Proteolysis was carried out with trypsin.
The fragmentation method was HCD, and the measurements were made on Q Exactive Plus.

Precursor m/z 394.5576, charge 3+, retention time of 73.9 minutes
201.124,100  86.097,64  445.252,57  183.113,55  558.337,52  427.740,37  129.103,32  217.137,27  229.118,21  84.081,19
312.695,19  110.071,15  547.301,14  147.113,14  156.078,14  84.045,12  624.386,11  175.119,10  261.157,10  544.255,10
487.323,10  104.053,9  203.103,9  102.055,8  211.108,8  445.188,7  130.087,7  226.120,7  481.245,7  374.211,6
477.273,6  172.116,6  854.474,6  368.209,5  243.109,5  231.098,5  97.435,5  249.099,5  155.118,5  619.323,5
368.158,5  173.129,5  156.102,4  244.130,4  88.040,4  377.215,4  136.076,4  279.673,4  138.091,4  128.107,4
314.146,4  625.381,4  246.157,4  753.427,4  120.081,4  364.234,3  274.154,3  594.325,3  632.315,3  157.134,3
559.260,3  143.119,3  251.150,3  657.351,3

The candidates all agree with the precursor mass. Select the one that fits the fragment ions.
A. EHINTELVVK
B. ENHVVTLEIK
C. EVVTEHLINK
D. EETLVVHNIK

Option: C; peptide: EVVTEHLINK.

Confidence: 99%
Marked peaks:
mz,ion
147.113,y1
261.157,y2
487.323,y4
624.386,y5
312.695,y5^2
753.427,y6
377.215,y6^2
854.474,y7
427.740,y7^2
477.273,y8^2
229.118,b2
129.103,y1-H2O
130.087,y1-NH3
244.130,y2-NH3
368.209,y6-H2O^2
211.108,b2-H2O
102.055,a1
201.124,a2
203.103,TE-CO internal
231.098,TE internal
251.150,HL internal
364.234,HLI internal
368.158,TEH internal
481.245,TEHL internal
84.045,immonium E-H2O
84.081,immonium K-NH3
86.097,immonium L/I
110.071,immonium H